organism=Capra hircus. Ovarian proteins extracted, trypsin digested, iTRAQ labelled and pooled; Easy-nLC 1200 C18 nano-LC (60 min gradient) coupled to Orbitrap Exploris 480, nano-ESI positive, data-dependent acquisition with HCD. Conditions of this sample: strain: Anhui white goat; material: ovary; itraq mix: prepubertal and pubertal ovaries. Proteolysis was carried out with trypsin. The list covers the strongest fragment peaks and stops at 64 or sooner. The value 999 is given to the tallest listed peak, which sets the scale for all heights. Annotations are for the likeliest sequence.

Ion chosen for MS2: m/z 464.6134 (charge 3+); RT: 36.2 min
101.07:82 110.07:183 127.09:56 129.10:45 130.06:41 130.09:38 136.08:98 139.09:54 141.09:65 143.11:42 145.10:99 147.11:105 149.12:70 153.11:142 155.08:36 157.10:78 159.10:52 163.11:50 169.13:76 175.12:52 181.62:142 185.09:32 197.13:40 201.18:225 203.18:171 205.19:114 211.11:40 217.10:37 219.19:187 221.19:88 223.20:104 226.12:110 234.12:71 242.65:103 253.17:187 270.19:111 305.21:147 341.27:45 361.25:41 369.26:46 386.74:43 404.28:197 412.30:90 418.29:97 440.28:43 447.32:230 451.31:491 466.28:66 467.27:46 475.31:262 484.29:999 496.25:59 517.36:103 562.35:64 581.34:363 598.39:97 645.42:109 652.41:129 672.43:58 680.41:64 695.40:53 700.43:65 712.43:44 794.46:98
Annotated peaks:
  127.09 b2-NH3++
  242.65 b4++
  253.17 b2-NH3+
  270.19 b2+
  305.21 whole tag
  341.27 a3+
  369.26 b3+
  451.31 y1+
  466.28 b4-H2O+
  484.29 b4+
  581.34 b5+
  598.39 y2+
  652.41 a6+
  680.41 b6+
  695.40 y3-NH3+
  712.43 y3+
  794.46 b7+
Suggested sequence: LRVDPVNFK[iTRAQ8plex], 99%
Mods: an iTRAQ 8-plex tag on K9
Chemical formula: C57[13C]7H106N17[15N]O16
Precursor mass error: -4.0 ppm
Cleavages seen: 7 of 8
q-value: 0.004
Precursor neutral mass: 1390.818 Da